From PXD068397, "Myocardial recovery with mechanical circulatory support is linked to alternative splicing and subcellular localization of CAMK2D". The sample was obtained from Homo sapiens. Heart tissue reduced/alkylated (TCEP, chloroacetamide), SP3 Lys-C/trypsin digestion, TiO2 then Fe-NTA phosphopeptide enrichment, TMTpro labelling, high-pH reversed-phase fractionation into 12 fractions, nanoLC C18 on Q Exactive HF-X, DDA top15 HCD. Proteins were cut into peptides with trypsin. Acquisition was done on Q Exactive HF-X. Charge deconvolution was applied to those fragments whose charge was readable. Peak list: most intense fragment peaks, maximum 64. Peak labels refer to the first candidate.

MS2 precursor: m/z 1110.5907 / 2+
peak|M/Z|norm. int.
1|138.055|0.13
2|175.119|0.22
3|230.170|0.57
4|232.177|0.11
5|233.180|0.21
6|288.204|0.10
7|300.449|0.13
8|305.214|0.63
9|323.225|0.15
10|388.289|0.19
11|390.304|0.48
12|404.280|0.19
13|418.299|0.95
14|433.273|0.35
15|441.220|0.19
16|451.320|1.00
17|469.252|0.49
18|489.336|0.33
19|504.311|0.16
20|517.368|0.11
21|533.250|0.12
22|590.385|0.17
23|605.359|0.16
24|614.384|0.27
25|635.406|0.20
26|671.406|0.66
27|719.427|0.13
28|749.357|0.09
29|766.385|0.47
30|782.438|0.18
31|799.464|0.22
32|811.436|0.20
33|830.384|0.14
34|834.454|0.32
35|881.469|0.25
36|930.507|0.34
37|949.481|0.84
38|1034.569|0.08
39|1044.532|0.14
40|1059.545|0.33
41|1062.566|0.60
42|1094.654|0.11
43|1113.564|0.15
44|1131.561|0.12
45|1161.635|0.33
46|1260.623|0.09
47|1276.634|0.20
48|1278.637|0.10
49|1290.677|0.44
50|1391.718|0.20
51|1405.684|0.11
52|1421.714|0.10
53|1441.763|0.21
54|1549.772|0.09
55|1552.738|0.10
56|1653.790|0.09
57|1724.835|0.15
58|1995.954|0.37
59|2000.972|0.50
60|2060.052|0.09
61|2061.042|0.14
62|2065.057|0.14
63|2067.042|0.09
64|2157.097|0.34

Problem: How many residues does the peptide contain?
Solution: 14 residues.

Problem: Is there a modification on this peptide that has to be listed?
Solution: Yes, the peptide has a TMTpro tag on the N-terminus and a TMTpro tag on K14.

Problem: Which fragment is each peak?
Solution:
451.320 y1
614.384 y2
671.406 y3
799.464 y4
930.507 y5
1059.545 y6
418.299 b1
489.336 b2
590.385 b3
719.427 b4
834.454 b5
949.481 b6
1062.566 b7
1161.635 b8
1290.677 b9
1421.714 b10
1549.772 b11
782.438 y4-NH3
390.304 a1
1034.569 a7
305.214 cleaved tag

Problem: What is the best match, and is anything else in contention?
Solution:
1. [+304.2071]-IATEDDLVEMQGYK[+304.2071], probability 0.99

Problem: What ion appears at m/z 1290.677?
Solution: The ion at m/z 1290.677 is b9, corresponding to the first 9 residues (IATEDDLVE), charge 1+.

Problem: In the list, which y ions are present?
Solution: y1, y2, y3, y4, y5 and y6.

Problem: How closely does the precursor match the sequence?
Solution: The calculated value is m/z 1110.5893, and the resulting error is +1.2 ppm.

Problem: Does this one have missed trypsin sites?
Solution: Count: 0.